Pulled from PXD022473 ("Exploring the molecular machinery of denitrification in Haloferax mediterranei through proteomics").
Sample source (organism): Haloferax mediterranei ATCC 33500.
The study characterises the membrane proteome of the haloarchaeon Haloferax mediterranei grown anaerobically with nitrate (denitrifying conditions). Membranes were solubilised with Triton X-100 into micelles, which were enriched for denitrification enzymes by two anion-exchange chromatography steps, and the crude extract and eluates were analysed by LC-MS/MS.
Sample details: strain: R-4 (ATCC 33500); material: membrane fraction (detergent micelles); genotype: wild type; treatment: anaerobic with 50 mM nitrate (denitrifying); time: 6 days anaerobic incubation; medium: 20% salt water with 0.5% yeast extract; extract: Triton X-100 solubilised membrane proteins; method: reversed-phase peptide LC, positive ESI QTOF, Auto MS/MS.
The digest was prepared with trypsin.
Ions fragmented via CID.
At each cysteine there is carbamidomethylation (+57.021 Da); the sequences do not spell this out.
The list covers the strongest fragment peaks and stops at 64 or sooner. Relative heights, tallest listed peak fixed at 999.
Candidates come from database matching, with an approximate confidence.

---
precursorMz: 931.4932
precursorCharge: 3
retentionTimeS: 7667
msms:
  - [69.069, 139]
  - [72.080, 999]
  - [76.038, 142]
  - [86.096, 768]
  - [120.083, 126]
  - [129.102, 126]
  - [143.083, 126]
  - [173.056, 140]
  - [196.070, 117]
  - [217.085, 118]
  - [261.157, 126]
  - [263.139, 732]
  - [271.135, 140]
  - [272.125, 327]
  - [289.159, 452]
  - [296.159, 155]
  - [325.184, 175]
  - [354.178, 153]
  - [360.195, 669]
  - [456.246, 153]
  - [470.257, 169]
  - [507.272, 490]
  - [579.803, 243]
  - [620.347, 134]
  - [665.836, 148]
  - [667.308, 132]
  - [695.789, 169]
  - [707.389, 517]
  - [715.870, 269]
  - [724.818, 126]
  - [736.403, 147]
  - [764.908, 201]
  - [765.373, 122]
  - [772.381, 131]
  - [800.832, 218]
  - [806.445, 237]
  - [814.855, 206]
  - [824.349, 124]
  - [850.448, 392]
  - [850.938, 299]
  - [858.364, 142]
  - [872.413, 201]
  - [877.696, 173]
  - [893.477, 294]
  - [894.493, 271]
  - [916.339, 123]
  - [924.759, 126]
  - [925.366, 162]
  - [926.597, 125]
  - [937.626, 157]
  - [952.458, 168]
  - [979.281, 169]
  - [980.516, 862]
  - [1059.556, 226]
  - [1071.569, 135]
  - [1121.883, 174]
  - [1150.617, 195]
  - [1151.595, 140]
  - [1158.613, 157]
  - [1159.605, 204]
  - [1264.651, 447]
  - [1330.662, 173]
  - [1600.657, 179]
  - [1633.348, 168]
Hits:
- VLDK(+43.01)FDQGIVDGVVNGISSVSLFAGGR, 0.40
- (+43.01)-VLDKFDQGIVDGVVNGISSVSLFAGGR, 0.35
Fragment ions for the leading candidate: y3 289.159, y4 360.195, y5 507.272, y6 620.347, y7 707.389, y8 806.445, y9 893.477, y10 980.516, y12 1150.617, y13 1264.651, b9 1059.556, b10 1158.613, b10(2+) 579.803, b12 1330.662, b12(2+) 665.836, b14(2+) 764.908, b16(2+) 850.448, b7-17 872.413, int(DG) 173.056, int(LF) 261.157, int(VDG) 272.125, immonium V 72.080, immonium L/I 86.096, immonium F 120.083